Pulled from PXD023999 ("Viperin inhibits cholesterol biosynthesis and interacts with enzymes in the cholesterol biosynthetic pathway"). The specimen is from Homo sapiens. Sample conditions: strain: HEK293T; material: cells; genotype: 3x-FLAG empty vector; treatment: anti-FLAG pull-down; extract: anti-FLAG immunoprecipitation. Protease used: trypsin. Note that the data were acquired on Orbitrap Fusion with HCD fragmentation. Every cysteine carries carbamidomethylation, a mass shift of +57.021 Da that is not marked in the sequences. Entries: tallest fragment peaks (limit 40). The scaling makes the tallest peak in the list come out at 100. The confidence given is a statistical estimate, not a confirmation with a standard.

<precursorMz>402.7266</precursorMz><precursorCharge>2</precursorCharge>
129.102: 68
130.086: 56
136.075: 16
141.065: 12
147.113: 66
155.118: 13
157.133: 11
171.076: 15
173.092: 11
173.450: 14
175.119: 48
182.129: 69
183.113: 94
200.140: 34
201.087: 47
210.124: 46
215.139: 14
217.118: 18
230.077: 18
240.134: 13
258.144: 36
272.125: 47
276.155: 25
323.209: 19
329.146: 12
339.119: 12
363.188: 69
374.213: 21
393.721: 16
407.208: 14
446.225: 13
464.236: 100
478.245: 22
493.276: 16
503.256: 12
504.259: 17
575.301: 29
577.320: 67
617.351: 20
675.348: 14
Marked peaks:
147.113 y1 +K
258.144 b2 +KE
129.102 y1-H2O
130.086 y1-NH3
240.134 b2-H2O
393.721 parent-H2O^2
Shortlist:
- KESEALK (outside chance)